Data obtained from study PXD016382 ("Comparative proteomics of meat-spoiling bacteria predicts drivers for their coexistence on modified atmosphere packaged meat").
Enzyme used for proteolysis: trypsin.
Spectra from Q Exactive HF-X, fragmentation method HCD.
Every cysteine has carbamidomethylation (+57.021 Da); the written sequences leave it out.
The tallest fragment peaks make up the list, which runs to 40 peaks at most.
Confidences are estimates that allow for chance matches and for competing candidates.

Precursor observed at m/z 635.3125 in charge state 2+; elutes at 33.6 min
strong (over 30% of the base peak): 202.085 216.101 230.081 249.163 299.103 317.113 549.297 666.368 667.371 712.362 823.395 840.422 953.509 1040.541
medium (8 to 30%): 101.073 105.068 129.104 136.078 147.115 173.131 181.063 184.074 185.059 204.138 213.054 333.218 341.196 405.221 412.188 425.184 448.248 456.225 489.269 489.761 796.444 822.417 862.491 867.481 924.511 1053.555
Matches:
1) NDSIQYTDSVK, probability 99%
Modifications: none
Formula: C53H84N14O22
Monoisotopic mass: 1268.5885 Da
Precursor error: +17.3 ppm
Bond coverage: 8 of 10
Precursor neutral mass: 1268.610 Da
Order taken from the database: N1-D2, S9-V10
Peaks accounted for:
147.115	y1
333.218	y3
448.248	y4
549.297	y5
712.362	y6
840.422	y7
953.509	y8
1040.541	y9
230.081	b2
317.113	b3
129.104	y1-H2O
822.417	y7-H2O
823.395	y7-NH3
213.054	b2-NH3
299.103	b3-H2O
412.188	b4-H2O
202.085	a2
405.221	IQY internal
101.073	imm(Q)
136.078	imm(Y)